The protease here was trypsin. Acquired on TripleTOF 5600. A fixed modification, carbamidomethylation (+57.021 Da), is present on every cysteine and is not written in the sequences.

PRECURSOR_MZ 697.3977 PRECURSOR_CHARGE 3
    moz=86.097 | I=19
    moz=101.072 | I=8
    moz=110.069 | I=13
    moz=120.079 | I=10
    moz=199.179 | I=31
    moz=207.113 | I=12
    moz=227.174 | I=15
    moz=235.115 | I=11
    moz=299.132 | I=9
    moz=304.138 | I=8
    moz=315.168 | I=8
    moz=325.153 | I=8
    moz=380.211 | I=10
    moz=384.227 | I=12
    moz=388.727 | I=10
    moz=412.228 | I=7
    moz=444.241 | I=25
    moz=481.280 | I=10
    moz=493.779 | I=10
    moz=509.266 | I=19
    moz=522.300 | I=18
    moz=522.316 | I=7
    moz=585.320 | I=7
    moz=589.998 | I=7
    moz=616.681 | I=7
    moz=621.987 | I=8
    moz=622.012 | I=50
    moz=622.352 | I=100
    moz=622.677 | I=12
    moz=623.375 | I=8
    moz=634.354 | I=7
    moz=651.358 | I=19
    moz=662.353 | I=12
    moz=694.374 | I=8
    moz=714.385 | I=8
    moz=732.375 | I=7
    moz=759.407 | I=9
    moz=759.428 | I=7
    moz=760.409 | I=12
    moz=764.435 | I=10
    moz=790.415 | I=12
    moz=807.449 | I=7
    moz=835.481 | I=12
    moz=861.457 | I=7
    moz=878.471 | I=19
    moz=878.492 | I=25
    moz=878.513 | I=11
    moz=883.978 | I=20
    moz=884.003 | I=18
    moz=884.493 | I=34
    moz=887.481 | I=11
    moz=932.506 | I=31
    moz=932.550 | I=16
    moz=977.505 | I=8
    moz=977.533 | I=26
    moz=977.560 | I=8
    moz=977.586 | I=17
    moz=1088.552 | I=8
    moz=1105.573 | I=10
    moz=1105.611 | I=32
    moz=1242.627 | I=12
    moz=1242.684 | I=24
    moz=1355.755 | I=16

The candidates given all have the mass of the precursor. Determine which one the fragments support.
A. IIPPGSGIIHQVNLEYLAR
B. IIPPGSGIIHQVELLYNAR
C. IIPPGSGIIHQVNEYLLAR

IIPPGSGIIHQVNLEYLAR, option A. Matched b and y ions by option: 12 for A, 9 for B and 10 for C.

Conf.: secure, 99%
Explained peaks:
ion	m/z
b7	622.352
y9	1105.611
y17²⁺	932.506
a2	199.179
y8	977.533
y10	1242.684
y16²⁺	883.978
immonium L/I	86.097
y5	651.358
y7	878.471
y4	522.300
y11	1355.755
b2	227.174
immonium H	110.069
y6	764.435
PGSG internal	299.132
GSGI internal	315.168
immonium Q	101.072
y7-NH3	861.457